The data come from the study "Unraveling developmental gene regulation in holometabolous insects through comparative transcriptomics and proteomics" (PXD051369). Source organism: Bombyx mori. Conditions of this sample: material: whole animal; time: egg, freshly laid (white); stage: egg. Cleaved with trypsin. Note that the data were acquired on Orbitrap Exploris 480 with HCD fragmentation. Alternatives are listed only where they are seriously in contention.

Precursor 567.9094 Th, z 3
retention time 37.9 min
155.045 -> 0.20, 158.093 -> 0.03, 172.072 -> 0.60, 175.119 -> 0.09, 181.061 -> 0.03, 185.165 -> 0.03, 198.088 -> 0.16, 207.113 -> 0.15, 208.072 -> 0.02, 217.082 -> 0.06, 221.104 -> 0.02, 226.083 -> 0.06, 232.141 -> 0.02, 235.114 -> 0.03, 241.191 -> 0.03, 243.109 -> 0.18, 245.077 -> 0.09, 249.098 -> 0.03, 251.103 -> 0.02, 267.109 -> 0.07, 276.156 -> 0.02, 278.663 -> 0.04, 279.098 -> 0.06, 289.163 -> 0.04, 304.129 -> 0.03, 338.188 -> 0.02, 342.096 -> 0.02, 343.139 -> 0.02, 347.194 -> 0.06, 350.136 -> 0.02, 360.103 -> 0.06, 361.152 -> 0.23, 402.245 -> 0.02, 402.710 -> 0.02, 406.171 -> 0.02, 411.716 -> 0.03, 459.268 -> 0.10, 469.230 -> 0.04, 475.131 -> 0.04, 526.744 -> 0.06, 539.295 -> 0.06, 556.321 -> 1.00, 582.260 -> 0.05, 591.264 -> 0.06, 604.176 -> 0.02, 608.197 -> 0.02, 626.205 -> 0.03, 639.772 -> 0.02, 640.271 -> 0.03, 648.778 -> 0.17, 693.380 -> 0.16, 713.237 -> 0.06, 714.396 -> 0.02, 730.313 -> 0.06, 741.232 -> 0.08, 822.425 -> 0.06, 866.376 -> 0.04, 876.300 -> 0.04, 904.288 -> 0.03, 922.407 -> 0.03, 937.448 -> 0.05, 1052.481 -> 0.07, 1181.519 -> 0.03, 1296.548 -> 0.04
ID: GNAYDEDDEHPGLNR (almost certain, 99%)
PTMs: none
Molecular formula: C69H100N22O29
Precursor error: +2.2 ppm
Matched intensity: 77%
Bond coverage: 13 of 14
Source protein: DnaJ homolog subfamily A member 1 (692990, Q2F5I7)
Organism: Bombyx mori
Order not fixed by the main ion series: G1-N2
Annotated peaks: 556.321: y5, 172.072: b2, 155.045: b2-NH3, 243.109: b3, 648.778: y11^2, 693.380: y6, 459.268: y4, 175.119: y1, 245.077: internal DE, 1052.481: y9, 267.109: internal EH, 591.264: y10^2, 347.194: y6^2, 217.082: internal DE-CO, 279.098: internal YD, 539.295: y5-NH3, 822.425: y7, 226.083: b3-NH3, 360.103: internal DED, 526.744: y9^2, 730.313: y12^2, 937.448: y8, 582.260: y10-H2O^2, 278.663: y5^2, 469.230: y8^2, 475.131: internal DEDD, 289.163: y2, 1296.548: y11, 249.098: internal EH-H2O, 158.093: y1-NH3, 1181.519: y10, 411.716: y7^2, 640.271: y11-NH3^2, 639.772: y11-H2O^2, 402.245: y3, 350.136: internal AYD, 402.710: y7-H2O^2, 342.096: internal DED-H2O, 406.171: b4, 251.103: internal YD-CO